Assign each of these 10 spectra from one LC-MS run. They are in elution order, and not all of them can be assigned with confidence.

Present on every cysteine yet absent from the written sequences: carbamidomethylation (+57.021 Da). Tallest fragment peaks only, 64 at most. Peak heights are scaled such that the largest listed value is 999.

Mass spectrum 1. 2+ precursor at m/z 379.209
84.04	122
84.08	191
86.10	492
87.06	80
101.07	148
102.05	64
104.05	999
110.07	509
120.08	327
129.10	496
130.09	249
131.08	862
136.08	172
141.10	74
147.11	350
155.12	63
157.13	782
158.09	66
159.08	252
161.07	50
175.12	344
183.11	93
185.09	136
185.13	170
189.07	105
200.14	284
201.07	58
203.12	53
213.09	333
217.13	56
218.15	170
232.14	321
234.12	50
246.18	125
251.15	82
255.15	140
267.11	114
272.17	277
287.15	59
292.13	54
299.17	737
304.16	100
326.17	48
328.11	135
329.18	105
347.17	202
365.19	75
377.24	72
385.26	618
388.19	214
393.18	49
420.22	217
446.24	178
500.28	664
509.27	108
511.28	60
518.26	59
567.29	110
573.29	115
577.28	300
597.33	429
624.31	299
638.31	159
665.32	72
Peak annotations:
- 175.12: y(1) +R
- 272.17: y(2) +P
- 385.26: y(3) +L
- 500.28: y(4) +D
- 597.33: y(5) +P
- 299.17: y(5)++
- 159.08: b(2) +SA
- 158.09: y(1)-NH3
- 255.15: y(2)-NH3
- 131.08: a(2)
- 326.17: PDL internal
- 86.10: Imm-L/I
Possible peptides:
1. SAPDLPR with an M+2 precursor | 98%
Calculated monoisotopic mass: 754.3974 Da | Neutral mass: 756.403 Da (M+2 peak) | Residues whose order the peaks leave open: S1-A2

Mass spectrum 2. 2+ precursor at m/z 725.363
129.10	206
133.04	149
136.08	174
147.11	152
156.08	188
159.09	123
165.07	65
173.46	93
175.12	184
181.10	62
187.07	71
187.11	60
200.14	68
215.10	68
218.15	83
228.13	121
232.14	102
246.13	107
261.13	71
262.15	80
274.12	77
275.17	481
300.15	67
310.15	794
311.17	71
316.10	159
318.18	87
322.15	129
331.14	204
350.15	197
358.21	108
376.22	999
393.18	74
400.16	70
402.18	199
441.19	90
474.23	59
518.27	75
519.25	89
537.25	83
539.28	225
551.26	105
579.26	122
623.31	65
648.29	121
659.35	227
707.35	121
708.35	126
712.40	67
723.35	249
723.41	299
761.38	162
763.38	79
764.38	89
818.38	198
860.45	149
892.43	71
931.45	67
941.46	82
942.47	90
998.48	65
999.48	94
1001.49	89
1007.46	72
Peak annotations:
- 175.12: y(1) +R
- 232.14: y(2) +G
- 300.15: b(3) +VEA
- 998.48: b(9)
- 133.04: Imm-C(cam)
- 999.48: b(9) isotope
Possible peptides:
1. VEAPDLCGRFAGR with an M+2 precursor | 45%
Neutral mass: 1448.711 Da (M+2 peak)

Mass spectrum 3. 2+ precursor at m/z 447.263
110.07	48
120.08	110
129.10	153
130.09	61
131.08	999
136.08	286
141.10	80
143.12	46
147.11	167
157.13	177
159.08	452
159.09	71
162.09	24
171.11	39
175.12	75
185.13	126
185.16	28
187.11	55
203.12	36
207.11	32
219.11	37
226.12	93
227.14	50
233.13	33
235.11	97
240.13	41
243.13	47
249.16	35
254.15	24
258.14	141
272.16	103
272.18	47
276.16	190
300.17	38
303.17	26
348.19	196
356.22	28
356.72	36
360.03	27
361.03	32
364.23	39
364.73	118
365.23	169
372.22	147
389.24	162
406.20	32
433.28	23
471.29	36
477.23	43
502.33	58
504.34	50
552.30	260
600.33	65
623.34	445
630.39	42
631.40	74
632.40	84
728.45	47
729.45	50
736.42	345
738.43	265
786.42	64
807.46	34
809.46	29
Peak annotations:
- 147.11: y(1) +K
- 159.08: b(2) +TG
- 272.16: b(3) +L
- 471.29: b(5) +AK
- 129.10: y(1)-H2O
- 130.09: y(1)-NH3
- 254.15: b(3)-H2O
- 131.08: a(2)
- 159.09: Imm-W
Possible peptides:
1. TGLAKSWK with an M+3 precursor | 35%
Neutral mass: 892.511 Da (M+3 peak)

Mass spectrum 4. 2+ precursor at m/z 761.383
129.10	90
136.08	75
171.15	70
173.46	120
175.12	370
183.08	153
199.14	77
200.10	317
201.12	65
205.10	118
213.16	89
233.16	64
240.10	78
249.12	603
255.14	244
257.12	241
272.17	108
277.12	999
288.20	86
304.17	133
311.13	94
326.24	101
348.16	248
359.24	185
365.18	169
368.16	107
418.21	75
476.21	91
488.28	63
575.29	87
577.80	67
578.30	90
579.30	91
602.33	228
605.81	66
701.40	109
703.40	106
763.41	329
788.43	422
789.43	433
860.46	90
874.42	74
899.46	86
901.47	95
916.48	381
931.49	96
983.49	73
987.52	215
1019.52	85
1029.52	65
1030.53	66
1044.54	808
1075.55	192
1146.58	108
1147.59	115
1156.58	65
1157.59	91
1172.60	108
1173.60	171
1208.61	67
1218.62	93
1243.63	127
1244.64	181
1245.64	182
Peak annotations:
- 175.12: y(1) +R
- 288.20: y(2) +L
- 359.24: y(3) +A
- 488.28: y(4) +E
- 602.33: y(5) +N
- 701.40: y(6) +V
- 788.43: y(7) +S
- 916.48: y(8) +Q
- 987.52: y(9) +A
- 1044.54: y(10) +G
- 1172.60: y(11) +Q
- 1243.63: y(12) +A
- 277.12: b(2) +FE
- 348.16: b(3) +A
- 476.21: b(4) +Q
- 899.46: y(8)-NH3
- 577.80: y(11)-H2O++
- 249.12: a(2)
- 200.10: AQ internal
- 257.12: AQG internal
- 578.30: y(11)-H2O++ isotope
- 789.43: y(7) isotope
- 1173.60: y(11) isotope
- 1244.64: y(12) isotope
- 1245.64: y(12) 2nd isotope
Possible peptides:
1. FEAQGAQSVNEALR with an M+2 precursor | 99%
Calculated monoisotopic mass: 1518.7427 Da | Neutral mass: 1520.751 Da (M+2 peak) | Residues whose order the peaks leave open: F1-E2

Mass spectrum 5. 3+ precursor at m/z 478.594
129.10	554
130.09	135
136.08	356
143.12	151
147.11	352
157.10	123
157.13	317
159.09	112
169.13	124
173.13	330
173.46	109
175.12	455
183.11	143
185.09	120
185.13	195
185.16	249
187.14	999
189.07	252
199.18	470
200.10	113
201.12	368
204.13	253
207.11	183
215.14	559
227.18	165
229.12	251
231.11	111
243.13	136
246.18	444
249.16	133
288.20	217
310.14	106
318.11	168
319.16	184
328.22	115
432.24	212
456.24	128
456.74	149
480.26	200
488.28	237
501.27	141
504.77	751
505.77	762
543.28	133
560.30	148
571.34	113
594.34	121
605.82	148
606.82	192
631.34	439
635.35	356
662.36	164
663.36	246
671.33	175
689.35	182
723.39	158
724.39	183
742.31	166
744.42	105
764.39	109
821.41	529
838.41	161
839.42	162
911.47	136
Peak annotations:
- 147.11: y(1) +K
- 204.13: y(2) +G
- 319.16: y(3) +D
- 432.24: y(4) +L
- 560.30: y(5) +Q
- 631.34: y(6) +A
- 744.42: y(7) +L
- 501.27: b(5)
- 689.35: b(7) +TS
- 129.10: y(1)-H2O
- 130.09: y(1)-NH3
- 543.28: y(5)-NH3
- 671.33: b(7)-H2O
Possible peptides:
1. KDSGITSLAQLDGK with an M+1 precursor | 99%
Calculated monoisotopic mass: 1431.7569 Da | Neutral mass: 1432.760 Da (M+1 peak) | Residues whose order the peaks leave open: K1-I5, T6-S7

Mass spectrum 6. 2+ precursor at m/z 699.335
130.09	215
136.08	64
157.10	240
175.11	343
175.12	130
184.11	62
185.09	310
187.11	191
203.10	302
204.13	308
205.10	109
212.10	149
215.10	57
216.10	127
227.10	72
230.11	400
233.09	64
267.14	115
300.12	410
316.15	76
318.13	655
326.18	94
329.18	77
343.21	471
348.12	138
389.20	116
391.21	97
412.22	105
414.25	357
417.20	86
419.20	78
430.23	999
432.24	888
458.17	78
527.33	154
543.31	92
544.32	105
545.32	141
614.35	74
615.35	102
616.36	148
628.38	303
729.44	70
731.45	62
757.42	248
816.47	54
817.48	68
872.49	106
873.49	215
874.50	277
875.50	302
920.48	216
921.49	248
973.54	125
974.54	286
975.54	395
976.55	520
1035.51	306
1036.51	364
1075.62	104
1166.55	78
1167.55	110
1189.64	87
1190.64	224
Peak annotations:
- 175.12: y(1) +R
- 343.21: y(3) +PA
- 414.25: y(4) +A
- 527.33: y(5) +L
- 628.38: y(6) +T
- 757.42: y(7) +E
- 920.48: y(8) +Y
- 1035.51: y(9) +D
- 1166.55: y(10) +M
- 230.11: b(3) +GAT
- 326.18: y(3)-NH3
- 212.10: b(3)-H2O
- 458.17: b(5)-H2O
- 348.12: TMD internal
- 136.08: Imm-Y
- 921.49: y(8) isotope
- 1036.51: y(9) isotope
- 1167.55: y(10) isotope
Possible peptides:
1. GATMDYETLAPAR with an M+2 precursor | 99%
Calculated monoisotopic mass: 1394.6500 Da | Neutral mass: 1396.655 Da (M+2 peak) | Residues whose order the peaks leave open: G1-T3, P11-A12

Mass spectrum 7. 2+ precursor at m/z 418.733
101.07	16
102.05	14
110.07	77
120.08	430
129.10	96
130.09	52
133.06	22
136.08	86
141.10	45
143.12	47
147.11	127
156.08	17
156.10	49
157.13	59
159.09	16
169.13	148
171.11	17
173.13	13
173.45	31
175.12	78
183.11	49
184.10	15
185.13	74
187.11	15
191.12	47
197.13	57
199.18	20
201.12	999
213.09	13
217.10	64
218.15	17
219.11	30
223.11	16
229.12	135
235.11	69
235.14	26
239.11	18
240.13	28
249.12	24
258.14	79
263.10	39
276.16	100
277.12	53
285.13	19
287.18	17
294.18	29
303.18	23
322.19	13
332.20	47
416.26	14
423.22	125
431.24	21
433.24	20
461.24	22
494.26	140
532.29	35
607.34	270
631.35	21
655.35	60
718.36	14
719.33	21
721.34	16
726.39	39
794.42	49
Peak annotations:
- 147.11: y(1) +K
- 276.16: y(2) +E
- 423.22: y(3) +F
- 494.26: y(4) +A
- 607.34: y(5) +L
- 229.12: b(2) +DI
- 129.10: y(1)-H2O
- 130.09: y(1)-NH3
- 258.14: y(2)-H2O
- 201.12: a(2)
- 157.13: LA-CO internal
- 185.13: LA internal
- 191.12: AF-CO internal
- 219.11: AF internal
- 249.12: FE-CO internal
- 277.12: FE internal
- 332.20: LAF internal
- 461.24: LAFE internal
- 102.05: Imm-E
- 120.08: Imm-F
Possible peptides:
1. DILAFEK with an M+1 precursor | 99%
Calculated monoisotopic mass: 834.4487 Da | Neutral mass: 835.451 Da (M+1 peak) | Residues whose order the peaks leave open: D1-I2

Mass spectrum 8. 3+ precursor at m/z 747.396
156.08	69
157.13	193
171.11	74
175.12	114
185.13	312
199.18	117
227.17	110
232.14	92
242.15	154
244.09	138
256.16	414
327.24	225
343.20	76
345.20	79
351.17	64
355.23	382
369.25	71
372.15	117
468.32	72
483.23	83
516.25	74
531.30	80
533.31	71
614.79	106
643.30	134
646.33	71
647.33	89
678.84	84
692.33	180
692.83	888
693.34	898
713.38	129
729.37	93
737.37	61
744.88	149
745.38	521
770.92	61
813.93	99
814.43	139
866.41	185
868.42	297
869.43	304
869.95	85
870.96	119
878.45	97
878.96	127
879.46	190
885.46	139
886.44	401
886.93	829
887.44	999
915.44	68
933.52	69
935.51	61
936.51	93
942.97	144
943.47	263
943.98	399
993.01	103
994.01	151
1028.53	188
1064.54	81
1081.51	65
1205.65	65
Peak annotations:
- 175.12: y(1) +R
- 744.88: y(13)++
- 886.44: y(16)++ +PEG
- 942.97: y(17)++ +L
- 185.13: b(2) +IA
- 256.16: b(3) +A
- 355.23: b(4) +V
- 468.32: b(5) +L
- 157.13: a(2)
- 327.24: a(4)
- 745.38: y(13)++ isotope
- 886.93: y(16)++ isotope
- 887.44: y(16)++ 2nd isotope
- 943.47: y(17)++ isotope
- 943.98: y(17)++ 2nd isotope
Possible peptides:
1. IAAVLPEGDRVDNDTLANVTR with an M+1 precursor | 75%
Neutral mass: 2239.166 Da (M+1 peak)

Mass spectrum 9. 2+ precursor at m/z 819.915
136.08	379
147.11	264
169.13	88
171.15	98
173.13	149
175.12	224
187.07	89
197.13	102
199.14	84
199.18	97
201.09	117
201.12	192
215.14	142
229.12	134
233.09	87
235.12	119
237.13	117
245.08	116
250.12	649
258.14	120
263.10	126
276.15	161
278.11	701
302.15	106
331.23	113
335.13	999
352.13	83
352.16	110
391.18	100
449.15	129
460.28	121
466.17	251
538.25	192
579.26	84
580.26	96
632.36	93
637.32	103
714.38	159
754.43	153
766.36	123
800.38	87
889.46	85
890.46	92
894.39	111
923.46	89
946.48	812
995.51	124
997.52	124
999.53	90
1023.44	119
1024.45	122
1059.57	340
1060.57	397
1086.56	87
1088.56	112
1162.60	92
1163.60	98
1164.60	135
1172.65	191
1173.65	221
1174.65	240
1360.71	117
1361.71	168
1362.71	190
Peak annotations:
- 147.11: y(1) +K
- 331.23: y(3) +AI
- 460.28: y(4) +E
- 632.36: y(6) +TA
- 889.46: y(8) +EQ
- 946.48: y(9) +G
- 1059.57: y(10) +I
- 1172.65: y(11) +L
- 1360.71: y(13) +GM
- 278.11: b(2) +NY
- 335.13: b(3) +G
- 466.17: b(4) +M
- 579.26: b(5) +L
- 449.15: b(4)-NH3
- 250.12: a(2)
- 187.07: GE internal
- 201.09: AE internal
- 302.15: GML internal
- 352.13: YGM internal
- 136.08: Imm-Y
- 580.26: b(5) isotope
- 890.46: y(8) isotope
- 1060.57: y(10) isotope
- 1173.65: y(11) isotope
- 1174.65: y(11) 2nd isotope
- 1361.71: y(13) isotope
- 1362.71: y(13) 2nd isotope
Possible peptides:
1. NYGMLIGEQTAEAIK with an M+1 precursor | 99%
Calculated monoisotopic mass: 1636.8131 Da | Neutral mass: 1637.815 Da (M+1 peak) | Residues whose order the peaks leave open: N1-Y2, E8-Q9, T10-A11, A13-I14

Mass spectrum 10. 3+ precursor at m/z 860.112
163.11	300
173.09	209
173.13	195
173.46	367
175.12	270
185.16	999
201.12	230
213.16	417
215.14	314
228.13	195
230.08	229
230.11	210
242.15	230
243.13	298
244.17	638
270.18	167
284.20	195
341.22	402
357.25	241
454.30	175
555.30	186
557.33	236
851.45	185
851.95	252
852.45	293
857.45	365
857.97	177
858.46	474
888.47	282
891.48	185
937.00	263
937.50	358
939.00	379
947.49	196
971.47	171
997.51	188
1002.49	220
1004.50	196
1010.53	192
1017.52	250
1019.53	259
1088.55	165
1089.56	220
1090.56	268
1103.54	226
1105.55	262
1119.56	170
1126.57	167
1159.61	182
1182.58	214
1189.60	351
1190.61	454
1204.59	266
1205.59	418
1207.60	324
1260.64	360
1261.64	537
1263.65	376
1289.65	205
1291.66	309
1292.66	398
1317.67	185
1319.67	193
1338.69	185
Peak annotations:
- 244.17: y(2) +PK
- 357.25: y(3) +L
- 557.33: y(5) +AE
- 1002.49: y(9)
- 1103.54: y(10) +T
- 1204.59: y(11) +T
- 1317.67: y(12) +L
- 173.09: b(2) +TA
- 1205.59: y(11) isotope
Possible peptides:
1. TALQNAASVASLMLTTDCAVAELPK with an M+3 precursor | 90%
Calculated monoisotopic mass: 2574.3033 Da | Neutral mass: 2577.314 Da (M+3 peak) | Residues whose order the peaks leave open: T1-A2, L3-M13, D17-V20, A21-E22, P24-K25

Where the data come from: The proteins underwent trypsin digestion. Instrument and fragmentation method: Orbitrap Fusion, HCD.